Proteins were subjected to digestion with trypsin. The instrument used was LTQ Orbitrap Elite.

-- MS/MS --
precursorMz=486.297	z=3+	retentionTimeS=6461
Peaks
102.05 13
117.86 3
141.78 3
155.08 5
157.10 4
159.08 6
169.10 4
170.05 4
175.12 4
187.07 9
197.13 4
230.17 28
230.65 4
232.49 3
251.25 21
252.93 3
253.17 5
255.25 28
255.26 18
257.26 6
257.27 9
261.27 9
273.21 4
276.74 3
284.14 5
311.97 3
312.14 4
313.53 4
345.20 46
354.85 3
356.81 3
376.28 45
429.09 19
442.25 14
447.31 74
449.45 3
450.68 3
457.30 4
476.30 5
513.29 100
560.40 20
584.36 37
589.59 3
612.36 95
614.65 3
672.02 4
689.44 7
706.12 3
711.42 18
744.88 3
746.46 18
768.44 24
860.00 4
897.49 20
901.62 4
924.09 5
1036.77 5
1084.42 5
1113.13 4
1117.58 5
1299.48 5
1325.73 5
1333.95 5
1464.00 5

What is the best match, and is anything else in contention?
- [TMT6plex]-DPAVVGELAK[TMT6plex] (firm)

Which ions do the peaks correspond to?
* 102.05 = imm E
* 157.10 = internal VG
* 159.08 = internal GE-28
* 169.10 = internal PA
* 187.07 = internal GE
* 230.17 = whole tag
* 345.20 = b1
* 376.28 = y1
* 442.25 = b2
* 447.31 = y2
* 513.29 = b3
* 560.40 = y3
* 584.36 = a4
* 612.36 = b4
* 689.44 = y4
* 711.42 = b5
* 746.46 = y5
* 768.44 = b6
* 897.49 = b7

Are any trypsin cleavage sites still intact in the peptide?
It has none.

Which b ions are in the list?
b1, b2, b3, b4, b5, b6 and b7.

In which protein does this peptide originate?
Succinate--CoA ligase [GDP-forming] subunit beta, mitochondrial (SUCLG2, A0A3Q2C7K3), residues 109 to 118.